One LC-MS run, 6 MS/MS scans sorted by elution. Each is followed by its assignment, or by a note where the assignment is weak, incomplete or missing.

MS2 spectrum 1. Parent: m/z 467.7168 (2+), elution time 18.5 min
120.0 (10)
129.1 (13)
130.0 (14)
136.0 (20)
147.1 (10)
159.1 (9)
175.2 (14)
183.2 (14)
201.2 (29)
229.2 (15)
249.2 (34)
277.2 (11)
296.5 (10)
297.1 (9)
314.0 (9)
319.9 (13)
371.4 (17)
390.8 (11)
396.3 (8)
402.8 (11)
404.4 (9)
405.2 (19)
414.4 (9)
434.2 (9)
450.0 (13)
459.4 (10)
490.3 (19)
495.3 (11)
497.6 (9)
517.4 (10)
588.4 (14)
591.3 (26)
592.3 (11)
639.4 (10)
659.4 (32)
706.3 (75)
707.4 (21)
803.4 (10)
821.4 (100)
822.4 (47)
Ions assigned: 175.2 y1 | 490.3 y3 | 591.3 y4 | 296.5 y4^2 | 706.3 y5 | 821.4 y6 | 229.2 b2 | 803.4 y6-18 | 201.2 a2 | 159.1 imm(W) | 592.3 y4+i | 707.4 y5+i | 822.4 y6+i
Possible peptides:
1. IDDTWER - very strong

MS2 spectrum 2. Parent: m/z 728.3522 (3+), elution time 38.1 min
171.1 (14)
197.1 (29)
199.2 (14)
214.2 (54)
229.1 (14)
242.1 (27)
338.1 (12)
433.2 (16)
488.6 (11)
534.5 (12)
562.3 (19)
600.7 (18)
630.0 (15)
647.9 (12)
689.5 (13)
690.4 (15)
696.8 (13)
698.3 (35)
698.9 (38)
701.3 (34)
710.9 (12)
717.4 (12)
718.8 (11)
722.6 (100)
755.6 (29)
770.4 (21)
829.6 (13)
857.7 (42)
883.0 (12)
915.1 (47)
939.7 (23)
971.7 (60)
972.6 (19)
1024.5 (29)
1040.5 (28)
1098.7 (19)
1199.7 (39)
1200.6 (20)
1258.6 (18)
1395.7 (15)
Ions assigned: 562.3 y5 | 690.4 y6 | 1098.7 y9 | 1199.7 y10 | 600.7 y10^2 | 1395.7 y12 | 698.3 y12^2 | 755.6 y13^2 | 857.7 y15^2 | 915.1 y16^2 | 971.7 y17^2 | 242.1 b2 | 689.5 y12-18^2 | 770.4 b7-18 | 534.5 b10-18^2 | 214.2 a2 | 722.6 parent-18^3 | 1200.6 y10+i
Possible peptides:
1. QILDGM(ox)NPVTFNFKGDNEK - very strong

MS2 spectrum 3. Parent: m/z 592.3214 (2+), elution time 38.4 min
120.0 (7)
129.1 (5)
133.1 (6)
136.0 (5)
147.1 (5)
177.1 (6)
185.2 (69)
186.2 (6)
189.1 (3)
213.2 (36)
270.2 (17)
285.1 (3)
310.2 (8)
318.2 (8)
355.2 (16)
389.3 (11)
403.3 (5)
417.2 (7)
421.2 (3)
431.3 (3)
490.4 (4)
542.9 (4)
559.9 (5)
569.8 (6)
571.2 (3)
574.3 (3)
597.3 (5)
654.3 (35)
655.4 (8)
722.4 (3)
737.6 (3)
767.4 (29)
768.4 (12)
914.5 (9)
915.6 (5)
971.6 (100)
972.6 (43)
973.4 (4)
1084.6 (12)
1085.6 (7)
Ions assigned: 147.1 y1 | 310.2 y2 | 597.3 y5 | 654.3 y6 | 767.4 y7 | 914.5 y8 | 971.6 y9 | 1084.6 y10 | 542.9 y10^2 | 213.2 b2 | 270.2 b3 | 417.2 b4 | 129.1 y1-18 | 421.2 y3-18 | 185.2 a2 | 389.3 a4 | 120.0 imm(F) | 136.0 imm(Y) | 655.4 y6+i | 768.4 y7+i | 915.6 y8+i | 972.6 y9+i | 1085.6 y10+i
Possible peptides:
1. VLGFLGSAEYK - very strong

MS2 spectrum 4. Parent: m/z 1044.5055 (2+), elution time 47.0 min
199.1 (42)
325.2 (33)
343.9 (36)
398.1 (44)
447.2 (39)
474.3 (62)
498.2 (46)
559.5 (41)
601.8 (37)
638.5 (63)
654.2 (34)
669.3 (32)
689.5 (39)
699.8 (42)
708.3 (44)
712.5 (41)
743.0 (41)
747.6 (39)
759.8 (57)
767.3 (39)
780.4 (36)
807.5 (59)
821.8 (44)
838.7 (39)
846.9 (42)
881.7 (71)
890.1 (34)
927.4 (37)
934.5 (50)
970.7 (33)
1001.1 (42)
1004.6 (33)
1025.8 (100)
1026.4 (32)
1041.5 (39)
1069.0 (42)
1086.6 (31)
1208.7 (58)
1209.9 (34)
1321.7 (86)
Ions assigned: 447.2 y4 | 780.4 y7 | 881.7 y8 | 1208.7 y11 | 1321.7 y12 | 654.2 b5 | 767.3 b6 | 934.5 b8-17 | 1209.9 y11+i
Possible peptides:
1. YDNFNILAQQTGEFTQAK - strong

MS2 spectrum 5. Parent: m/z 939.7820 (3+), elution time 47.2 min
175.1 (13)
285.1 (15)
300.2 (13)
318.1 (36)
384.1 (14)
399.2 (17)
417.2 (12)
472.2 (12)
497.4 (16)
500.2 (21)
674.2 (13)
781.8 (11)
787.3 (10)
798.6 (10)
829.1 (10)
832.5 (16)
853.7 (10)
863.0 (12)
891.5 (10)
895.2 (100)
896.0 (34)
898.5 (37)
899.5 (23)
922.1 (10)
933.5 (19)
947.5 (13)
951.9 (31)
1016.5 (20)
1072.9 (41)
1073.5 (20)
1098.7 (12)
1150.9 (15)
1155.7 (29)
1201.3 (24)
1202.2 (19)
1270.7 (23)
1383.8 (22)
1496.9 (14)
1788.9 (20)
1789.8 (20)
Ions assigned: 898.5 y8 | 781.8 y14^2 | 1788.9 y16 | 895.2 y16^2 | 951.9 y17^2 | 1072.9 y19^2 | 1150.9 y21^2 | 1201.3 y22^2 | 318.1 b3 | 417.2 b4 | 674.2 b7 | 787.3 b8 | 1270.7 b24^2 | 300.2 b3-18 | 399.2 b4-18 | 500.2 b5-18 | 175.1 a2 | 1098.7 a11 | 899.5 y8+i | 1789.8 y16+i
Possible peptides:
1. TTDVTGVIEIPEGTEMVM(ox)PGDHITMK - weak
2. TTDVTGVIEIPEGTEM(ox)VMPGDHITMK - weak

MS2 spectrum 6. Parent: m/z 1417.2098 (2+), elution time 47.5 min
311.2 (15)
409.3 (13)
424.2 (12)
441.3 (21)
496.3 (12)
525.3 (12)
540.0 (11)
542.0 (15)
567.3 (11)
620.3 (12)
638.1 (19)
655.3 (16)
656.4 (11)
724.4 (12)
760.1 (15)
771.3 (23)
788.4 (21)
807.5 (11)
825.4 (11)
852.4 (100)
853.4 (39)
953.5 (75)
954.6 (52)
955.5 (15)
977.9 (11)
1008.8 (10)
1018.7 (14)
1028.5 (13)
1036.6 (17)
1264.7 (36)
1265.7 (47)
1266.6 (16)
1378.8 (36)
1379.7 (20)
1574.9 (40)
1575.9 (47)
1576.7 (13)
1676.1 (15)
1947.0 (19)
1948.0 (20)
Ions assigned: 409.3 y3 | 496.3 y4 | 567.3 y5 | 852.4 y8 | 953.5 y9 | 1264.7 y12 | 1378.8 y13 | 1574.9 y15 | 1947.0 y19 | 788.4 b8 | 441.3 b5-18 | 655.3 b7-18 | 771.3 b8-17 | 853.4 y8+i | 954.6 y9+i | 1379.7 y13+i | 1575.9 y15+i | 1948.0 y19+i
Possible peptides:
1. TNGSVTIDVGDVTPVNPTITPSTASFDK - strong

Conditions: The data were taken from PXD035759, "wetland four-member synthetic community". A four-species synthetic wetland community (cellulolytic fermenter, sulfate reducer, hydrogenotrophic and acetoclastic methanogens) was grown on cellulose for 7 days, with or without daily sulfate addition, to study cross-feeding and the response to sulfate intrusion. Experimental condition: organism: Ruminiclostridium cellulolyticum + Desulfovibrio vulgaris + Methanospirillum hungatei + Methanosaeta concilii; strain: H10 + Hildenborough + JF-1 + GP6; material: cells (quad-culture cell pellet); medium: modified VM medium with 10 g/L cellulose. Digestion of the proteins employed trypsin. The measurements used LTQ Orbitrap Elite as the mass spectrometer and HCD for fragmentation. Expect fragment mass errors of up to 0.5 m/z.